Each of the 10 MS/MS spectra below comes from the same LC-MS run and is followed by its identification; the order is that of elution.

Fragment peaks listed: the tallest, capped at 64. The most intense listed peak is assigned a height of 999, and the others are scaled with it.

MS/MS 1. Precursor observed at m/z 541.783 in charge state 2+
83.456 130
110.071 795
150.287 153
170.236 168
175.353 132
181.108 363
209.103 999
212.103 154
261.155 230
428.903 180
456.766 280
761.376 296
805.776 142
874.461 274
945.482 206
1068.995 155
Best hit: HAIGLQSDGGK, 90%
Modifications: none; Calculated monoisotopic mass: 1081.5516 Da; Bond coverage: 3 of 10; Order not fixed by the main ion series: H1-A2, G4-D8, G9-K11
Annotated peaks:
110.071 → Imm-H
181.108 → a_2
209.103 → b_2
261.155 → y_3
761.376 → y_8
874.461 → y_9

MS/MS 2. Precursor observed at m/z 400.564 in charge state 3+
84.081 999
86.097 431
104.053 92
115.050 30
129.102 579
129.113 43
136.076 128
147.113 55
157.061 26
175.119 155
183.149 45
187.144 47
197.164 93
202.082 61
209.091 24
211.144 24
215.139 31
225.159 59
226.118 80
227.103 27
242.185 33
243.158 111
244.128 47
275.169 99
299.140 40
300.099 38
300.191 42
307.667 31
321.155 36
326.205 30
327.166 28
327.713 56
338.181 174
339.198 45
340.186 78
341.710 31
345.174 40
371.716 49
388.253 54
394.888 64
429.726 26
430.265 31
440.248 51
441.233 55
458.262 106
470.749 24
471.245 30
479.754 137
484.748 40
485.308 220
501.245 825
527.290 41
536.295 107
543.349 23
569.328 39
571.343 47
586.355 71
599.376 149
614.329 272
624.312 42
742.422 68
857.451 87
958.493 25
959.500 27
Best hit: KLTDKIYYR, 99%
Modifications: none; Calculated monoisotopic mass: 1198.6710 Da; Bond coverage: 8 of 8; Order not fixed by the main ion series: none
Annotated peaks:
84.081 → Imm-K-NH3
86.097 → Imm-L/I
129.113 → Imm-R
136.076 → Imm-Y
175.119 → y_1
187.144 → internal LT-CO
215.139 → internal LT
225.159 → b_2-NH3
242.185 → b_2
244.128 → internal DK
307.667 → y_4(2+)
321.155 → y_2-NH3
326.205 → b_3-NH3
327.166 → internal TDK-H2O
338.181 → y_2
341.710 → b_6-NH3(2+)
345.174 → internal TDK
371.716 → y_5(2+)
394.888 → precursor-NH3(3+)
430.265 → a_4
440.248 → b_4-H2O
441.233 → b_4-NH3
458.262 → b_4
470.749 → y_7-H2O(2+)
479.754 → y_7(2+)
501.245 → y_3
527.290 → y_8-H2O(2+)
536.295 → y_8(2+)
569.328 → b_5-NH3
586.355 → b_5
614.329 → y_4
742.422 → y_5
857.451 → y_6
958.493 → y_7
959.500 → y_7 iso1

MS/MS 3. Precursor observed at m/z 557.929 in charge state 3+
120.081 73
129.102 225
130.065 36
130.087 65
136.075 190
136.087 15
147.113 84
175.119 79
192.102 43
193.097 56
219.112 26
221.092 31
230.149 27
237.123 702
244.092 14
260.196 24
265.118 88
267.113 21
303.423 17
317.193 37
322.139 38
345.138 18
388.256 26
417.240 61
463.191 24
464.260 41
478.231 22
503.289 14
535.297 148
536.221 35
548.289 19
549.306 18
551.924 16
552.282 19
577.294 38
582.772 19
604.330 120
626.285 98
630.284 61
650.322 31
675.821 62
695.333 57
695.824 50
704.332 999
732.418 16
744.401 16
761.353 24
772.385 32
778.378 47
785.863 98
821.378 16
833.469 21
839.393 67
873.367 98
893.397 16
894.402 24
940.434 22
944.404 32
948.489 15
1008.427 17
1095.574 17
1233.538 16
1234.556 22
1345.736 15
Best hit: TYGVSRDDQDAFAAR, 99%
Modifications: none; Calculated monoisotopic mass: 1670.7649 Da; Bond coverage: 13 of 14; Order not fixed by the main ion series: none
Annotated peaks:
120.081 → Imm-F
136.075 → Imm-Y
175.119 → y_1
193.097 → internal YG-CO
219.112 → internal AF
221.092 → internal YG
237.123 → a_2
244.092 → internal DQ
265.118 → b_2
317.193 → y_3
322.139 → b_3
464.260 → y_4
535.297 → y_5
551.924 → precursor-H2O(3+)
582.772 → y_10(2+)
626.285 → y_11(2+)
650.322 → y_6
675.821 → y_12(2+)
695.333 → y_13-H2O(2+)
695.824 → y_13-NH3(2+)
704.332 → y_13(2+)
761.353 → b_7-H2O
778.378 → y_7
785.863 → y_14(2+)
893.397 → y_8
894.402 → b_8
1008.427 → y_9
1234.556 → y_11-NH3
Probably mixed in: KGYEVFDTKTDGAIK/3 at m/z 557.96, with y_1 147.113, y_2 260.196, y_4 388.256, b_4 478.231, b_5 577.294, y_6 604.330, y_7 732.418, y_8 833.469, b_7 839.393, b_8 940.434

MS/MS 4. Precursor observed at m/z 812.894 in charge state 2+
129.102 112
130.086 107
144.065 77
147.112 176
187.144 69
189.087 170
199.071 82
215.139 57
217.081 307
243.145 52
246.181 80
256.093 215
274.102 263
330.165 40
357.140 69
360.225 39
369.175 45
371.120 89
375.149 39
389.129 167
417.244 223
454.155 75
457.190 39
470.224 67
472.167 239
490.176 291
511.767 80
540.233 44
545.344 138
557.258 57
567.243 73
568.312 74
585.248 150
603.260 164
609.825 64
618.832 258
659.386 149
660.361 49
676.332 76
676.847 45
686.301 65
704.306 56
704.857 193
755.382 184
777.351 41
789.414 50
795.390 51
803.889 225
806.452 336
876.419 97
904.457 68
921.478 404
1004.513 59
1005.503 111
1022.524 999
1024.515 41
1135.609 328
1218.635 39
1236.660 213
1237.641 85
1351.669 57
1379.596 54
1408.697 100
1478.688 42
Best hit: DTGDTLTDFNKGNVK, 99%
Modifications: none; Calculated monoisotopic mass: 1623.7740 Da; Bond coverage: 14 of 14; Order not fixed by the main ion series: none
Annotated peaks:
129.102 → y_1-H2O
130.086 → y_1-NH3
147.112 → y_1
187.144 → internal TL-CO
189.087 → a_2
199.071 → b_2-H2O
215.139 → internal TL
217.081 → b_2
243.145 → internal NK
246.181 → y_2
256.093 → b_3-H2O
274.102 → b_3
330.165 → internal DTL
360.225 → y_3
371.120 → b_4-H2O
375.149 → internal TGDT
389.129 → b_4
417.244 → y_4
472.167 → b_5-H2O
490.176 → b_5
511.767 → y_9(2+)
545.344 → y_5
568.312 → y_10(2+)
585.248 → b_6-H2O
603.260 → b_6
609.825 → y_11-H2O(2+)
618.832 → y_11(2+)
659.386 → y_6
686.301 → b_7-H2O
704.306 → b_7
704.857 → y_13(2+)
755.382 → y_14(2+)
803.889 → precursor-H2O(2+)
806.452 → y_7
904.457 → y_8-NH3
921.478 → y_8
1004.513 → y_9-H2O
1005.503 → y_9-NH3
1022.524 → y_9
1135.609 → y_10
1218.635 → y_11-H2O
1236.660 → y_11
1351.669 → y_12
1379.596 → b_13
1408.697 → y_13
1478.688 → b_14

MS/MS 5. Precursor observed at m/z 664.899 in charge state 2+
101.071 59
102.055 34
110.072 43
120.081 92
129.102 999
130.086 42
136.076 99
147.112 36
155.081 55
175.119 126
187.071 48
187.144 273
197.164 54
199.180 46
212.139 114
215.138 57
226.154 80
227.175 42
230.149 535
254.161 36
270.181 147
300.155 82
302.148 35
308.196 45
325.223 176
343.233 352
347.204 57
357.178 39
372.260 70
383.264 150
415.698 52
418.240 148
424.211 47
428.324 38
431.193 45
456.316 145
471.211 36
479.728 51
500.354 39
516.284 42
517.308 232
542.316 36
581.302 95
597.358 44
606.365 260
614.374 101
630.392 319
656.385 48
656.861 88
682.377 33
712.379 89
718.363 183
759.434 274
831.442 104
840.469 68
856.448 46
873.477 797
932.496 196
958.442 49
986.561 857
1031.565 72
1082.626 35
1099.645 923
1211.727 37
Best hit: TKLLNEIVATAR, 99%
Modifications: none; Calculated monoisotopic mass: 1327.7823 Da; Bond coverage: 10 of 11; Order not fixed by the main ion series: T10-A11
Annotated peaks:
102.055 → Imm-E
175.119 → y_1
199.180 → internal LL-CO
212.139 → b_2-H2O
227.175 → internal LL
230.149 → b_2
325.223 → b_3-H2O
343.233 → b_3
347.204 → y_3
357.178 → internal LNE
418.240 → y_4
428.324 → a_4
456.316 → b_4
517.308 → y_5
614.374 → y_11(2+)
630.392 → y_6
656.385 → precursor-NH3(2+)
682.377 → b_6-NH3
759.434 → y_7
856.448 → y_8-NH3
873.477 → y_8
986.561 → y_9
1082.626 → y_10-NH3
1099.645 → y_10

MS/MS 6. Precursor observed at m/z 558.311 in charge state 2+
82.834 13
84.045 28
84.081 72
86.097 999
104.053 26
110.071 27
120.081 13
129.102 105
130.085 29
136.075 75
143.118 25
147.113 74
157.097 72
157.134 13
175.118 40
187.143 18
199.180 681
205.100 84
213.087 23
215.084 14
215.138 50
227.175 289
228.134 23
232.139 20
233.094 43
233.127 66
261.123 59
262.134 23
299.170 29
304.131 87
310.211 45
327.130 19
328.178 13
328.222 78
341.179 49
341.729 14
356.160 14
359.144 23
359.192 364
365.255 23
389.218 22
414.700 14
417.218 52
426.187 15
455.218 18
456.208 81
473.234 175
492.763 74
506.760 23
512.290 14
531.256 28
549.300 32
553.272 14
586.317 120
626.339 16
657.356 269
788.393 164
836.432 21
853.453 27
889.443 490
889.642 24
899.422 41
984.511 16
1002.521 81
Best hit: ILTMAINPDK, 99%
Modifications: none; Calculated monoisotopic mass: 1114.6056 Da; Bond coverage: 8 of 9; Order not fixed by the main ion series: P8-D9
Annotated peaks:
84.081 → Imm-K-NH3
86.097 → Imm-L/I
104.053 → Imm-M
129.102 → y_1-H2O
130.085 → y_1-NH3
147.113 → y_1
187.143 → internal LT-CO
199.180 → a_2
205.100 → internal TM-CO
213.087 → internal PD
215.084 → internal TM-H2O
215.138 → internal LT
227.175 → b_2
228.134 → internal IN
233.094 → internal TM
299.170 → internal AIN
304.131 → internal TMA
310.211 → b_3-H2O
327.130 → internal NPD
328.222 → b_3
341.179 → y_3-H2O
359.192 → y_3
417.218 → internal LTMA
456.208 → y_4-NH3
473.234 → y_4
492.763 → y_9-H2O(2+)
512.290 → b_5-H2O
549.300 → precursor-H2O(2+)
586.317 → y_5
657.356 → y_6
788.393 → y_7
889.443 → y_8
984.511 → y_9-H2O
1002.521 → y_9

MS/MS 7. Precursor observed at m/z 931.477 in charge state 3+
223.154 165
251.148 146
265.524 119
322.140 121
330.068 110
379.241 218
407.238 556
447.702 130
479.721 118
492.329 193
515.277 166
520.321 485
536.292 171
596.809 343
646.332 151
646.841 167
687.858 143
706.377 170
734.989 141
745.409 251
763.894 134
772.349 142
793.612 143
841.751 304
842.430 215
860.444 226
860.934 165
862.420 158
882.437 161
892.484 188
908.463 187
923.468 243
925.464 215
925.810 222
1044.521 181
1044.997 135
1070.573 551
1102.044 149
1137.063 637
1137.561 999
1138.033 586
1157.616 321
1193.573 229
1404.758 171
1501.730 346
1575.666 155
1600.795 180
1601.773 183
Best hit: LGVHIADVSHYVTENSPIDKEALER, 90%
Modifications: none; Calculated monoisotopic mass: 2791.4141 Da; Bond coverage: 12 of 24; Order not fixed by the main ion series: L1-V3, A6-D7, V8-S9, T13-N15, P17-I18, K20-R25
Annotated peaks:
223.154 → internal HI-CO
251.148 → internal HI
379.241 → a_4
407.238 → b_4
492.329 → a_5
515.277 → b_10(2+)
520.321 → b_5
596.809 → b_11(2+)
646.332 → b_12(2+)
687.858 → b_13-H2O(2+)
706.377 → b_7
745.409 → y_6
841.751 → y_22(3+)
842.430 → y_7-H2O
860.444 → y_7
882.437 → y_15(2+)
892.484 → b_9
925.464 → precursor-H2O(3+)
925.810 → precursor-NH3(3+)
1070.573 → y_9
1137.063 → y_20(2+)
1137.561 → y_20(2+) iso1
1157.616 → y_10
1193.573 → y_21(2+)
1501.730 → y_13
1600.795 → y_14

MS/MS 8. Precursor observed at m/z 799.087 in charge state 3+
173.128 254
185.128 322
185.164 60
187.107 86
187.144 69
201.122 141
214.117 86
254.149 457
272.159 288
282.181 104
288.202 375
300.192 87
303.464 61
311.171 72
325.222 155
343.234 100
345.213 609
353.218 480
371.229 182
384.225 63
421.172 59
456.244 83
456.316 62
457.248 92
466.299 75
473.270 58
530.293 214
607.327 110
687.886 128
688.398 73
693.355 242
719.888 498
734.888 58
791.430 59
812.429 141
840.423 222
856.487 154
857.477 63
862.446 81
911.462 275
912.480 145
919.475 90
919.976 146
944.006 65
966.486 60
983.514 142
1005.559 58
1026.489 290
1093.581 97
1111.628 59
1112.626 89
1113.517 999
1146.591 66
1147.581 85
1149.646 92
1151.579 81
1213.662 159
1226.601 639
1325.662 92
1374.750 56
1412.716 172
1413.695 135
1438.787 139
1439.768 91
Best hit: SIAGMVNVGQPGAPM[+15.9949]LPKVEDLR, 90%
Modifications: oxidation on M15; Calculated monoisotopic mass: 2394.2399 Da; Bond coverage: 7 of 22; Order not fixed by the main ion series: S1-I2, G4-V8, G9-Q10, P11-A13, P14-L16, P17-D21, L22-R23
Annotated peaks:
173.128 → a_2
201.122 → b_2
254.149 → b_3-H2O
272.159 → b_3
288.202 → y_2
311.171 → b_4-H2O
325.222 → internal PKV
607.327 → y_10(2+)
687.886 → y_13-CH4SO(2+)
719.888 → y_13(2+)
812.429 → y_15(2+)
856.487 → y_7
1213.662 → y_10
1438.787 → y_13

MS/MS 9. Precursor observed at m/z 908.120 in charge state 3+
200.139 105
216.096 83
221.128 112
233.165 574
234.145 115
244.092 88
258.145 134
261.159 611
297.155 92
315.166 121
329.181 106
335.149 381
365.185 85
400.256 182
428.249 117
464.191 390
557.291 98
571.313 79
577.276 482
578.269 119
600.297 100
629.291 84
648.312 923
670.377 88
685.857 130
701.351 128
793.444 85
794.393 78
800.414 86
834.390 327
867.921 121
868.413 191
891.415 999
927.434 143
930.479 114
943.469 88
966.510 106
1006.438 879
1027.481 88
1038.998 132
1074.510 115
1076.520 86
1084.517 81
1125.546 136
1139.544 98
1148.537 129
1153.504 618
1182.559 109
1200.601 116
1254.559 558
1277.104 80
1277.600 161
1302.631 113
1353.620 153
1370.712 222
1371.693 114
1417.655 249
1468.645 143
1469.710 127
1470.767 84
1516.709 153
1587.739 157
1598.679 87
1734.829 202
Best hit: FLVNTADQVFAVDNEEHTLTLMSK, 90%
Modifications: none; Calculated monoisotopic mass: 2721.3320 Da; Bond coverage: 11 of 23; Order not fixed by the main ion series: F1-L2, V3-T5, D7-V9, N14-H17, T18-L21, S23-K24
Annotated peaks:
233.165 → a_2
234.145 → y_2
261.159 → b_2
297.155 → internal VNT-H2O
315.166 → internal VNT
365.185 → y_3
428.249 → internal LVNT
793.444 → y_7
794.393 → y_14(2+)
867.921 → y_15(2+)
1038.998 → y_18(2+)
1074.510 → y_19(2+)
1302.631 → y_11
1417.655 → y_12
1516.709 → y_13
1587.739 → y_14
1734.829 → y_15

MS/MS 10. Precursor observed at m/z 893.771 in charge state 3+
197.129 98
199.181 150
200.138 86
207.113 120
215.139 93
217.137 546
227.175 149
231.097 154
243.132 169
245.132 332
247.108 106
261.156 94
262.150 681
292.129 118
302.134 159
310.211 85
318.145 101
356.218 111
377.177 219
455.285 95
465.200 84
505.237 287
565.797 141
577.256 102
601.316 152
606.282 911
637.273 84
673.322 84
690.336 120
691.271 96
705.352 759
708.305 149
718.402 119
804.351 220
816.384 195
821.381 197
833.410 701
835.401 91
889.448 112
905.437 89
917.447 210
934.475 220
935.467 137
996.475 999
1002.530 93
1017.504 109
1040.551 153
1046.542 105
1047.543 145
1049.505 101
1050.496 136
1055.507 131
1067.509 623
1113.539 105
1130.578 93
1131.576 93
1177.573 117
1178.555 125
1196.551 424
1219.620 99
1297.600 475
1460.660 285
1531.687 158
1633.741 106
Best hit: MLYDNALLLTAYTEAYQVTQDSR, 99%
Modifications: none; Calculated monoisotopic mass: 2678.2898 Da; Bond coverage: 17 of 22; Order not fixed by the main ion series: M1-L2, Y3-A6, S22-R23
Annotated peaks:
197.129 → internal LT-H2O
199.181 → internal LL-CO
215.139 → internal LT
217.137 → a_2
227.175 → internal LL
231.097 → internal TE
245.132 → b_2
262.150 → y_2
292.129 → internal YQ
302.134 → internal TEA
377.177 → y_3
465.200 → internal AYTE
505.237 → y_4
606.282 → y_5
691.271 → b_6-NH3
705.352 → y_6
708.305 → b_6
804.351 → b_7-NH3
816.384 → y_7-NH3
821.381 → b_7
833.410 → y_7
917.447 → b_8-NH3
934.475 → b_8
996.475 → y_8
1047.543 → b_9
1049.505 → y_9-H2O
1050.496 → y_9-NH3
1067.509 → y_9
1130.578 → b_10-H2O
1131.576 → b_10-NH3
1178.555 → y_10-H2O
1196.551 → y_10
1297.600 → y_11
1460.660 → y_12
1531.687 → y_13

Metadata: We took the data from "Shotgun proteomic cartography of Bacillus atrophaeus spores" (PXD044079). This sample is of Bacillus atrophaeus ATCC 9372 origin. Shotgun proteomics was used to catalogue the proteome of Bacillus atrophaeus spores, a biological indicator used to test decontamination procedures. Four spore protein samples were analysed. Experimental condition: strain: ATCC 9372; material: spores; extract: SDS-PAGE single band, trypsin digest. Digestion of the proteins employed trypsin. Acquired on Q Exactive HF.